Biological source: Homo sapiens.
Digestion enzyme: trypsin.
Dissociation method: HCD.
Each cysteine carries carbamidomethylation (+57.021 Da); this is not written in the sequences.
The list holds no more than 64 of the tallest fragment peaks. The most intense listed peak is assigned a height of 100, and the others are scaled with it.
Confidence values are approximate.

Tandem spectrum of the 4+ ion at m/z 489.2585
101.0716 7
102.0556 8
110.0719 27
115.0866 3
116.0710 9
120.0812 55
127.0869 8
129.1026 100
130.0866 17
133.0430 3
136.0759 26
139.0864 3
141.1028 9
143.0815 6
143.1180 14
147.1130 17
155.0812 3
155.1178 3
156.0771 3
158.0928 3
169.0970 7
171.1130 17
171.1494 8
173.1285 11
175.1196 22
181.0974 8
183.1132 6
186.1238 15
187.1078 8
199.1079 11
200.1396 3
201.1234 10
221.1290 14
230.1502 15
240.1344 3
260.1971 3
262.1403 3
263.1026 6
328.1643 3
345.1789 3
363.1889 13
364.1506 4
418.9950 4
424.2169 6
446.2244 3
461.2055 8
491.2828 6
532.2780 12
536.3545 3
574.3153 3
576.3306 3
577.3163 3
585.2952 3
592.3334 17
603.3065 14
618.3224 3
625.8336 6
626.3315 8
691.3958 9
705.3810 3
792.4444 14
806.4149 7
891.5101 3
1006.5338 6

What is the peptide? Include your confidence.
1. TKSTGGAPTFN(deam)VTVTKTDK, high

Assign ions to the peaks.
imm. F at 120.0812, y1-18 at 129.1026, y1-17 at 130.0866, y1 at 147.1130, b2 at 230.1502, y2 at 262.1403, y3-18 at 345.1789, y3 at 363.1889, internal-TFN(deam) at 364.1506, internal-TKTD at 446.2244, internal-PTFN(deam) at 461.2055, y4 at 491.2828, b6 at 532.2780, y5-18 at 574.3153, y10^2 at 577.3163, b7-18 at 585.2952, y5 at 592.3334, b7 at 603.3065, y18^3 at 618.3224, y6 at 691.3958, y7 at 792.4444, y8 at 891.5101, y9 at 1006.5338